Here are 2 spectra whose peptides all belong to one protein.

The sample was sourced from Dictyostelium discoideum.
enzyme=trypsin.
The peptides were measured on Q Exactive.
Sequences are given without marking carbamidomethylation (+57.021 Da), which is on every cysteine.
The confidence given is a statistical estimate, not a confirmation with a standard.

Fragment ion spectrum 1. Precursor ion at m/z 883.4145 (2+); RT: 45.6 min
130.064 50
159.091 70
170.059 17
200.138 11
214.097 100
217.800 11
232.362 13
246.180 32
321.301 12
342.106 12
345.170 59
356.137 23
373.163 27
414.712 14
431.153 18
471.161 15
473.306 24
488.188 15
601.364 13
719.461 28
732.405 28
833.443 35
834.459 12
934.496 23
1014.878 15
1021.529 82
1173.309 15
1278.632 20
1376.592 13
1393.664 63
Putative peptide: WWDEQSTTMQNIVK
Chance of being right: 99%
Other contenders: none
Fragment matches: 159.091 -> imm W, 246.180 -> y2, 345.170 -> a2, 373.163 -> b2, 431.153 -> internal WDE, 473.306 -> y4, 488.188 -> b3, 601.364 -> y5, 732.405 -> y6, 833.443 -> y7, 934.496 -> y8, 1021.529 -> y9, 1278.632 -> y11, 1393.664 -> y12

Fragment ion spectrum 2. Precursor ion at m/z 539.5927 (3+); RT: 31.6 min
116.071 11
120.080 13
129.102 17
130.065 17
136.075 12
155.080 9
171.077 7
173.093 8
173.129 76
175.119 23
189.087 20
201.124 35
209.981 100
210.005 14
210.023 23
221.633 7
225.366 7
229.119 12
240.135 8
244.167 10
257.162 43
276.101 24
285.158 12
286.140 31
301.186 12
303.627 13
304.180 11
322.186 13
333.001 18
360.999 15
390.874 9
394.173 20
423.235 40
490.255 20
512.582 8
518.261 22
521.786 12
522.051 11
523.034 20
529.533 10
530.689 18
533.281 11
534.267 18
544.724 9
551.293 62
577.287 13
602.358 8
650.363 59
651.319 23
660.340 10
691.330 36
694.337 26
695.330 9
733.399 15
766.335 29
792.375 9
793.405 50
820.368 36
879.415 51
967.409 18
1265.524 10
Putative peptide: RFWSNEM(ox)VQTFR
Chance of being right: 99%
Other contenders: none
Fragment matches: 120.080 -> imm F, 175.119 -> y1, 304.180 -> b2, 322.186 -> y2, 423.235 -> y3, 490.255 -> b3, 518.261 -> prec-64^3+, 533.281 -> y4-18, 534.267 -> y4-17, 551.293 -> y4, 577.287 -> b4, 650.363 -> y5, 691.330 -> b5, 733.399 -> y6-64, 792.375 -> a6, 820.368 -> b6, 967.409 -> b7

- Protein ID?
  Lysosomal alpha-mannosidase (manA, P34098).

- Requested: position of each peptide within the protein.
  WWDEQSTTMQNIVK (106-119), RFWSNEMVQTFR (687-698).

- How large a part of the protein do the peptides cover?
  3% coverage, from 26 of 1010 residues.